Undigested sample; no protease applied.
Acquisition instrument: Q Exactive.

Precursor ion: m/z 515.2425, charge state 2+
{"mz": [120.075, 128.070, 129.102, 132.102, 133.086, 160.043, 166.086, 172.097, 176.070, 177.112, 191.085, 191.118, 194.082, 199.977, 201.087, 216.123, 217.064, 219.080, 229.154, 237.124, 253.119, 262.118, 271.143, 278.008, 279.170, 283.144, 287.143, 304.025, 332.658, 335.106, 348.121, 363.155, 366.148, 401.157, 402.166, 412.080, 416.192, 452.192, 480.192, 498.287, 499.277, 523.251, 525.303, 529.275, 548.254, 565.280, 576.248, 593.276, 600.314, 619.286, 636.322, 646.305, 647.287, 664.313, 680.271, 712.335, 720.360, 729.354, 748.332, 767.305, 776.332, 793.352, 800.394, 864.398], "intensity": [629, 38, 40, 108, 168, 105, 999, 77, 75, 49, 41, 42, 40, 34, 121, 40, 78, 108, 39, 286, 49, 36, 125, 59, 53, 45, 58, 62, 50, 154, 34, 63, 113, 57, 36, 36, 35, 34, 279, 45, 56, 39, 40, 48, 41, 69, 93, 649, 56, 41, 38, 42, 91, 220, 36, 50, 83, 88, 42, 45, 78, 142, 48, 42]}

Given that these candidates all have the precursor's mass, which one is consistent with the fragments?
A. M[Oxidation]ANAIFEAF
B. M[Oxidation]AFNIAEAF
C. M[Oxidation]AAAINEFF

Answer: B

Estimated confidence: 0.99
Fragment matches:
166.086  y1
237.124  y2
219.080  b2
366.148  b3
480.192  b4
593.276  b5
664.313  b6
793.352  b7
864.398  b8
416.192  b4-CH4SO
529.275  b5-CH4SO
576.248  b5-NH3
600.314  b6-CH4SO
646.305  b6-H2O
647.287  b6-NH3
729.354  b7-CH4SO
776.332  b7-NH3
800.394  b8-CH4SO
191.085  a2
565.280  a5
636.322  a6
201.087  int AE
262.118  int FN